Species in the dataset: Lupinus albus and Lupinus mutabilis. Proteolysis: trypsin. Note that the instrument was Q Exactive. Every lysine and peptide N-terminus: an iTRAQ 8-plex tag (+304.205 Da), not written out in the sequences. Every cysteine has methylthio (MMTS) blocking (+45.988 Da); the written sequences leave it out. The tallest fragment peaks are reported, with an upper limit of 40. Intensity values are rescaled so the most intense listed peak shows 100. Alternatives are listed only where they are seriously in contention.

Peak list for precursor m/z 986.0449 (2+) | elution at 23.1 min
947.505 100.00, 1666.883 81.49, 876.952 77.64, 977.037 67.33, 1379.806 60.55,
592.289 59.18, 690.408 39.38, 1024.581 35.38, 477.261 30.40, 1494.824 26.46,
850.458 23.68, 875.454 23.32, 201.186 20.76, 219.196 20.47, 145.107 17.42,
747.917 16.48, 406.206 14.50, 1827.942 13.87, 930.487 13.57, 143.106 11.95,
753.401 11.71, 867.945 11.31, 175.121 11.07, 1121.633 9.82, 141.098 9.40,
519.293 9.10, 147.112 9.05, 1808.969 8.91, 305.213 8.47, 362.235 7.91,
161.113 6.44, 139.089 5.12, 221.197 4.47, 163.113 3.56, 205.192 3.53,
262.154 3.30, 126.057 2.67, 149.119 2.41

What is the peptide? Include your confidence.
GDDKPPPHLGSSR
Confidence: 0.99
Lower-ranked matches: none

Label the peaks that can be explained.
ion	m/z
y_1	175.121
y_2	262.154
y_4	406.206
y_5	519.293
y_7	753.401
y_8	850.458
y_9	947.505
y_10	1379.806
y_10++	690.408
y_11	1494.824
y_11++	747.917
b_1	362.235
b_2	477.261
b_3	592.289
b_4	1024.581
b_5	1121.633
y_9-NH3	930.487
parent-H2O++	977.037
cleaved tag	305.213

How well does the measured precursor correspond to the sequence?
Theory gives m/z 986.0470; the error is then -2.2 ppm.